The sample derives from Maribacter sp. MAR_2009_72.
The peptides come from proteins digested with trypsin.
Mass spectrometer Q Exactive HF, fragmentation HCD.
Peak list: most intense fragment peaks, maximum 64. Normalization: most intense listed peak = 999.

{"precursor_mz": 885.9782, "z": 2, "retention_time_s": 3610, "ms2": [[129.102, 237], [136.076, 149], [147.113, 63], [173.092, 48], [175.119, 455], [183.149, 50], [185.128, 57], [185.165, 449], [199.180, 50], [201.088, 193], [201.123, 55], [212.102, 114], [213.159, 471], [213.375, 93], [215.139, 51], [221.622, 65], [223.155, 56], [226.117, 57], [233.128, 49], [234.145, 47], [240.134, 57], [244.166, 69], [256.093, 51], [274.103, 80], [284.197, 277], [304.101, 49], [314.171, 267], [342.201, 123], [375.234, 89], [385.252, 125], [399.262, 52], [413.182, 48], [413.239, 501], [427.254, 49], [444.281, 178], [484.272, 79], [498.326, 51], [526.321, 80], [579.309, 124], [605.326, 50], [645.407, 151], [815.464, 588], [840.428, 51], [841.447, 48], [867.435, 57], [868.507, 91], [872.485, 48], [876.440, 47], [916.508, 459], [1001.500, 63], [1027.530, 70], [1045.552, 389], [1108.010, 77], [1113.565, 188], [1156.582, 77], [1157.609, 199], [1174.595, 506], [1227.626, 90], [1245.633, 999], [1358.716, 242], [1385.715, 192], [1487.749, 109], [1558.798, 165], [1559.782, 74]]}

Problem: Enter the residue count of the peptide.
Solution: 16 residues in total.

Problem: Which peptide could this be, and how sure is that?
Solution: VIAEIAEETPLTESIR (99%)

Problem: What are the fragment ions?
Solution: 173.092 -> int(AE-CO), 175.119 -> y1, 185.128 -> int(IA), 185.165 -> a2, 201.088 -> int(AE), 201.123 -> int(SI), 213.159 -> b2, 215.139 -> int(LT), 284.197 -> b3, 314.171 -> int(IAE), 375.234 -> y3, 413.239 -> b4, 427.254 -> int(IAEI), 498.326 -> a5, 526.321 -> b5, 605.326 -> y5, 815.464 -> y7, 916.508 -> y8, 1045.552 -> y9, 1156.582 -> y10-H2O, 1174.595 -> y10, 1227.626 -> y11-H2O, 1245.633 -> y11, 1358.716 -> y12, 1487.749 -> y13, 1558.798 -> y14

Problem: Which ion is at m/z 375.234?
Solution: The signal at m/z 375.234 is annotated y3: the last 3 residues (SIR), charge 1+.

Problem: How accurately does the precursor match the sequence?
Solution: theoretical_mz=885.9778; error=+0.4 ppm.

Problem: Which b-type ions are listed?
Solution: b2, b3, b4 and b5.